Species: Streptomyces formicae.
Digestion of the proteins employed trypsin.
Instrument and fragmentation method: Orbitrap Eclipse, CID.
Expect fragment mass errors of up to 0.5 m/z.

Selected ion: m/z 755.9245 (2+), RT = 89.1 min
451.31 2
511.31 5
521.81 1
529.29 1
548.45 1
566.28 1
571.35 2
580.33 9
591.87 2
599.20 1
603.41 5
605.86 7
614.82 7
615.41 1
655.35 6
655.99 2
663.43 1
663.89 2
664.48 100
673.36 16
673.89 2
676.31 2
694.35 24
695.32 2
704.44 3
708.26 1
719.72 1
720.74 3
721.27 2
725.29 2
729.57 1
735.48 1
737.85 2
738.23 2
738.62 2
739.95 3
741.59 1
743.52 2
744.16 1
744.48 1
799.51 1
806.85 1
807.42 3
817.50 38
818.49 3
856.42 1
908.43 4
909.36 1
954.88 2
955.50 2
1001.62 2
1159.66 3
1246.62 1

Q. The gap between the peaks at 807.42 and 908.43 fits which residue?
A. The residue matching the gap of 101.01 is threonine (T), residue mass 101.05.

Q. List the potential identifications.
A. (+304.21)-NAITLPSGTSVF (confidence 0.99)

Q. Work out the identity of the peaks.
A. 603.41 [b3], 694.35 [y7], 695.32 [y7 iso1], 704.44 [b4], 807.42 [y8], 817.50 [b5], 818.49 [b5 iso1], 908.43 [y9], 909.36 [y9 iso1], 1001.62 [b7], 1159.66 [b9]

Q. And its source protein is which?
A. phospholipase C (KY5_5660, A0A291QGJ5), residues 82 to 93.

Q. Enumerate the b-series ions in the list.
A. b3, b4, b5, b7 and b9.

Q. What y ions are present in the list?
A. y7, y8 and y9.

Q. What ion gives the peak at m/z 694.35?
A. The peak at m/z 694.35 is assigned to y7, which represents the last 7 residues (PSGTSVF), charge 1+.